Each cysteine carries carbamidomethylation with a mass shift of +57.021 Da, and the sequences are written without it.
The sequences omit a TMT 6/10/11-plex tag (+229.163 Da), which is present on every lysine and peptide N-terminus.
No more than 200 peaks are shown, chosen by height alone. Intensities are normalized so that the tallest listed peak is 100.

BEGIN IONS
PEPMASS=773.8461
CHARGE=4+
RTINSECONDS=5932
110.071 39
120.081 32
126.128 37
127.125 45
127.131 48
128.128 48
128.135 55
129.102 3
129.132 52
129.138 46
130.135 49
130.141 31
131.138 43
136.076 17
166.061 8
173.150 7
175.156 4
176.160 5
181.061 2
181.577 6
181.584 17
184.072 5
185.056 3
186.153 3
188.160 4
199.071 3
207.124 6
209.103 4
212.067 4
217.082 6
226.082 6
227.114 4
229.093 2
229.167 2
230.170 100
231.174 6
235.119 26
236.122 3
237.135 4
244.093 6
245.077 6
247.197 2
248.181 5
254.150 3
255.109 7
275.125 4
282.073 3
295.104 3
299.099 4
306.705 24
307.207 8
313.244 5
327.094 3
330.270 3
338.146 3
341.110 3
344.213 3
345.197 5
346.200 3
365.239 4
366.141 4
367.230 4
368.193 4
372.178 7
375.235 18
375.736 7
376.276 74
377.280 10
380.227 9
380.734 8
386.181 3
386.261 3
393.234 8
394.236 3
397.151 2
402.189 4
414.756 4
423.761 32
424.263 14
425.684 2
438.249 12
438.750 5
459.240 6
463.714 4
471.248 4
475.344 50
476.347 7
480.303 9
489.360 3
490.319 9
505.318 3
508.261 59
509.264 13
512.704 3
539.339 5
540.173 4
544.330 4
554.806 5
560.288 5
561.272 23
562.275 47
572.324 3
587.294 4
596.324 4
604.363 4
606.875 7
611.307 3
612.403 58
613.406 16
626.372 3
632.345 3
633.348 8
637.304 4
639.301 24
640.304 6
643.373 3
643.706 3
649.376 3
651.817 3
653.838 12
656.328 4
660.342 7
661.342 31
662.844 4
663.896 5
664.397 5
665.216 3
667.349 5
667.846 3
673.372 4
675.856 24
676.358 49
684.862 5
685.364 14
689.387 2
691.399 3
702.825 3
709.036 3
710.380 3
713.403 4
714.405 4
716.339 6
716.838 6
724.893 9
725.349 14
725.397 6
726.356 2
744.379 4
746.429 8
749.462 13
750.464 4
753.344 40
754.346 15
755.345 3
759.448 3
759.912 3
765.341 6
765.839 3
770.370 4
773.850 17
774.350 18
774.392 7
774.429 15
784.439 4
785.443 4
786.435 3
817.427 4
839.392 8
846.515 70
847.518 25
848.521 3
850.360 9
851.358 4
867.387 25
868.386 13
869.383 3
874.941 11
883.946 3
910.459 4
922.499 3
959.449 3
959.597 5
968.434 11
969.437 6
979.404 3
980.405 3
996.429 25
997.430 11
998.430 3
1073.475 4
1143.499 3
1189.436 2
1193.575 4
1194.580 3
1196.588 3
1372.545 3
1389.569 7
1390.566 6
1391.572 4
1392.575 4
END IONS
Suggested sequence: YDMNNEFS[Phospho]NDENS[Phospho]ALIPHHVK
Assignment confidence: 0.99
Elemental formula: C122[13C]8H198N32[15N]2O47P2S; Precursor error: -0.0 ppm; Matched intensity: 68%; Bond coverage: 13 of 20; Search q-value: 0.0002
Fragment annotation:
376.28	y1
475.34	y2
612.40	y3
306.71	y3++
749.46	y4
375.24	y4++
846.52	y5
423.76	y5++
959.60	y6
480.30	y6++
393.23	b1
508.26	b2
639.30	b3
753.34	b4
867.39	b5
996.43	b6
1143.50	b7
606.88	y9-H3PO4++
663.90	y10-H3PO4++
850.36	b5-NH3
979.40	b6-NH3
365.24	a1
611.31	a3
725.35	a4
839.39	a5
968.43	a6
773.85	parent++++
207.12	internal-PH-CO
217.08	internal-DE-CO
226.08	internal-NE-H2O
229.09	internal-NN
235.12	internal-PH
237.14	internal-HV
244.09	internal-NE
245.08	internal-DE
275.13	internal-HH
372.18	internal-PHH
471.25	internal-PHHV
110.07	imm(H)
120.08	imm(F)
136.08	imm(Y)
230.17	intact tag
126.13	reporter ion
127.13	reporter ion
127.13	reporter ion
128.13	reporter ion
128.14	reporter ion
129.13	reporter ion
129.14	reporter ion
130.14	reporter ion
130.14	reporter ion
131.14	reporter ion
231.17	intact tag isotope
236.12	internal-PH isotope
307.21	y3++ isotope
375.74	y4++ isotope
377.28	y1 isotope
394.24	b1 isotope
424.26	y5++ isotope
476.35	y2 isotope
509.26	b2 isotope
613.41	y3 isotope
640.30	b3 isotope
664.40	y10-H3PO4++ isotope
726.36	a4 isotope
750.46	y4 isotope
754.35	b4 isotope
755.35	b4 2nd isotope
847.52	y5 isotope
848.52	y5 2nd isotope
851.36	b5-NH3 isotope
868.39	b5 isotope
869.38	b5 2nd isotope
969.44	a6 isotope
980.41	b6-NH3 isotope
997.43	b6 isotope
998.43	b6 2nd isotope

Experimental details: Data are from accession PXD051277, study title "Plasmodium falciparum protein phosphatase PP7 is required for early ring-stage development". Sample species: Plasmodium falciparum 3D7. Experimental condition: strain: 3D7 DiCre PP7-HA:loxP; material: schizonts (saponin-lysed parasite pellet); medium: RPMI 1640 with Albumax II in human erythrocytes; extract: SMOAC phosphopeptide enrichment, basic reversed-phase fractionation; tmt channels: vehicle (DMSO) vs rapamycin-induced PP7 disruption, 5 each; fraction: fraction 4. Digestion was done with trypsin. Spectra from Orbitrap Eclipse, fragmentation method HCD.